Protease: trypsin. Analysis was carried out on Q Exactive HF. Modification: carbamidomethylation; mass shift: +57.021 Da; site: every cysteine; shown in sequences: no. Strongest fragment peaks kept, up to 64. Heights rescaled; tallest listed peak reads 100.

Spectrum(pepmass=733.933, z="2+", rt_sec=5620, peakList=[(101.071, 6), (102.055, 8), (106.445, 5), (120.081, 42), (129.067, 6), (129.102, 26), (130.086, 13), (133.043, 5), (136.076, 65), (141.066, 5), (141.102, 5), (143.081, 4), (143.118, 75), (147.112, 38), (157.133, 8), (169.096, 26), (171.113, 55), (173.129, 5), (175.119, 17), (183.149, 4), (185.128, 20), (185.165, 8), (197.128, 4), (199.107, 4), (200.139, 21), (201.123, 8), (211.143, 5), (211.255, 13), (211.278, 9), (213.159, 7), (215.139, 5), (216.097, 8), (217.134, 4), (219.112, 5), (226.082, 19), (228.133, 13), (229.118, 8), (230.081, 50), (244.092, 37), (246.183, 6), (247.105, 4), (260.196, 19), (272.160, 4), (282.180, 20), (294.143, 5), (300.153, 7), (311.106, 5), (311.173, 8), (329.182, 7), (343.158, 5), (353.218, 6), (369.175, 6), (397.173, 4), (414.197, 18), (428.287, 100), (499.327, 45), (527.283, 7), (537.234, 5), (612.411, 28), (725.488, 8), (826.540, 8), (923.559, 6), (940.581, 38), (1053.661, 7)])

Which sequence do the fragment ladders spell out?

In neutral form, the 2+ precursor at m/z 733.933 has a mass of 1465.851 Da.

The y ions, taken from the C-terminus, build up from water plus a proton (19.018):
y1 147.112: +128.094 = K
y2 260.196: +113.084 = L/I
y4 428.287: +168.091 = perhaps A + P (order unknown)
y5 499.327: +71.040 = A
y6 612.411: +113.084 = L/I
y7 725.488: +113.077 = L/I
y8 826.540: +101.052 = T
y9 940.581: +114.041 = N
y10 1053.661: +113.080 = L/I
Remainder from the last y ion to MH+: 413.20 = a gap (residues unknown)

For the b series, read from the N-terminus and start from a proton (1.007):
b2 171.113: +170.106 = perhaps A + V, or G + L/I (order unknown)
b3 300.153: +129.040 = E
b4 414.197: +114.044 = N
b5 527.283: +113.086 = L/I

These steps get as far as {170.106}ENLNTLLA{168.091}LK, leaving the gaps open. L is written for L/I.

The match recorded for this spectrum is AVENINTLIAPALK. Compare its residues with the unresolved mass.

170.106 = AV (calculated 170.106)
168.091 = PA (calculated 168.090)
Peptide mass: 1465.850 Da (calculated).

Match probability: 0.99
What each peak is:
y4+: 428.29
a2+: 143.12
b2+: 171.11
y5+: 499.33
y9+: 940.58
y1+: 147.11
int(EN): 244.09
y6+: 612.41
y1-H2O+: 129.10
int(AP): 169.10
int(NI-CO): 200.14
int(IA): 185.13
int(IAP): 282.18
y2+: 260.20
int(EN-H2O): 226.08
b4+: 414.20
y1-NH3+: 130.09
int(NI): 228.13
y7+: 725.49
int(VE): 229.12
y8+: 826.54
int(NT): 216.10
int(IA-CO): 157.13
int(VE-CO): 201.12
immonium E: 102.06
int(INT-H2O): 311.17
b5+: 527.28
b3+: 300.15
int(INT): 329.18
y10+: 1053.66
int(IAPA): 353.22
y9-NH3+: 923.56
int(TL): 215.14
int(VEN): 343.16
int(AP-CO): 141.10
a3+: 272.16
int(TL-H2O): 197.13
b4-NH3+: 397.17